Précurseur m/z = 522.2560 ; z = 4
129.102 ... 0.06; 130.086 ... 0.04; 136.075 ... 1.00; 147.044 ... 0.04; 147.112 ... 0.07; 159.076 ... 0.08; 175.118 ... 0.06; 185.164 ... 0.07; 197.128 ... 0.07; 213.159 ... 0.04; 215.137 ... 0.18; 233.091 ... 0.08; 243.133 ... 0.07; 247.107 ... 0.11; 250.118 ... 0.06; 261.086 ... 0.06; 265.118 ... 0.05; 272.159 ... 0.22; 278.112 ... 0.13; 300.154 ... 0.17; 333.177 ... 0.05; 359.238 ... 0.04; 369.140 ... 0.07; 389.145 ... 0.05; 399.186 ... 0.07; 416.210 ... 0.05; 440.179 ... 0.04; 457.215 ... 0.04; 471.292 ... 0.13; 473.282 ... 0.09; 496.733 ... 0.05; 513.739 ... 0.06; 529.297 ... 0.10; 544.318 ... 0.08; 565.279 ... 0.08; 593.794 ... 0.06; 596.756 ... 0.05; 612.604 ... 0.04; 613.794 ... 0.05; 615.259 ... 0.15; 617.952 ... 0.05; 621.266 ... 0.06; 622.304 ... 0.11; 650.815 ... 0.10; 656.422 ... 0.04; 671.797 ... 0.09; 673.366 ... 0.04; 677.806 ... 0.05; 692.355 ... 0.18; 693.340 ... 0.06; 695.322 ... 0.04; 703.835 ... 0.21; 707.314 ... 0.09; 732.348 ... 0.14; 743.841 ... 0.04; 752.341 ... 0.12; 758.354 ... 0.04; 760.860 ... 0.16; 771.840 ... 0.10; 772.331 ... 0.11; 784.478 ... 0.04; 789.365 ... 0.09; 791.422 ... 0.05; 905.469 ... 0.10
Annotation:
615.259: b(11)^2
771.840: b(14)^2
707.314: b(13)^2
671.797: b(12)^2
473.282: y(4)
544.318: y(5)
175.118: y(1)
359.238: y(3)
457.215: b(5)
673.366: y(6)
Assignment: RGGADNDEEREIAEANALR
ID confidence: 90%
Modified residues: none
Chemical formula: C82H136N30O34
Monoisotopic mass: 2084.9835 Da
Error: +5.4 ppm
Share of listed intensity explained: 13%
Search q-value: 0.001
Source protein: Pre-mRNA-splicing factor 38 (prp-38, Q18942)
Observed mass: 2084.995 Da
Order not shown by the fragments: R1-D5, N6-E11, A17-L18

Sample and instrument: The material is from Caenorhabditis elegans. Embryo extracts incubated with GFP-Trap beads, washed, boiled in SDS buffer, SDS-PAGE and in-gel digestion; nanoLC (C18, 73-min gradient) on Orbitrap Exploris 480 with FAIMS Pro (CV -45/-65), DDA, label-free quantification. Proteins were proteolysed with trypsin. How were the spectra acquired? On Orbitrap Exploris 480, using HCD.